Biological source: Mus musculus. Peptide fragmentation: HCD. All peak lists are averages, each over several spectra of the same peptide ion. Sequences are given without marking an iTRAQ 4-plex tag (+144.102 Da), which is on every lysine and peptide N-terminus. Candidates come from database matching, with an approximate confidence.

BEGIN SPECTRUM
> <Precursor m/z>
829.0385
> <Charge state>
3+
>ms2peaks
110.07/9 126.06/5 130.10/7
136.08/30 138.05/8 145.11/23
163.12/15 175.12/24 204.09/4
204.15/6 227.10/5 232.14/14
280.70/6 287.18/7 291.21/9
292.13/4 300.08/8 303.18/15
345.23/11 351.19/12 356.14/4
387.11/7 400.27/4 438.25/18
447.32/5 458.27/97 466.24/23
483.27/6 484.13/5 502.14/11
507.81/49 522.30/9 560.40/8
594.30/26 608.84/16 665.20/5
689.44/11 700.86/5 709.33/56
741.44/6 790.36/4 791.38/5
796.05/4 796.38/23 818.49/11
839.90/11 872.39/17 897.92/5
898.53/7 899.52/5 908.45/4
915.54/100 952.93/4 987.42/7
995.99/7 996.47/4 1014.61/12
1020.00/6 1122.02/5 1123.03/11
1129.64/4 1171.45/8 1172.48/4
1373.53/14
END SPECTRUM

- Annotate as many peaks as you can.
  imm Y: 136.08
whole tag: 145.11
y1: 175.12
a1: 204.15
int. PE: 227.10
b1: 232.14
y3^2+: 280.70
int. YQ: 292.13
b2: 303.18
y4^2+: 345.23
int. PEE: 356.14
a3: 438.25
y2: 447.32
y6^2+: 458.27
b3: 466.24
y7^2+: 507.81
y3: 560.40
b4: 594.30
y9^2+: 608.84
y4: 689.44
y11-98^2+: 700.86
b5: 709.33
int. PEELK: 741.44
p-98^3+: 796.38
y5: 818.49
y13-98^2+: 839.90
b6: 872.39
y6: 915.54
b7: 987.42
y7: 1014.61
y8: 1129.64
b11-98: 1373.53

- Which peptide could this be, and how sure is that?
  {"SAYQDYDS(ph)DSDVPEELKR": "probable, 90%", "SAYQDYDSDS(ph)DVPEELKR": "unlikely, 5%"}
The peaks do not settle the modification site.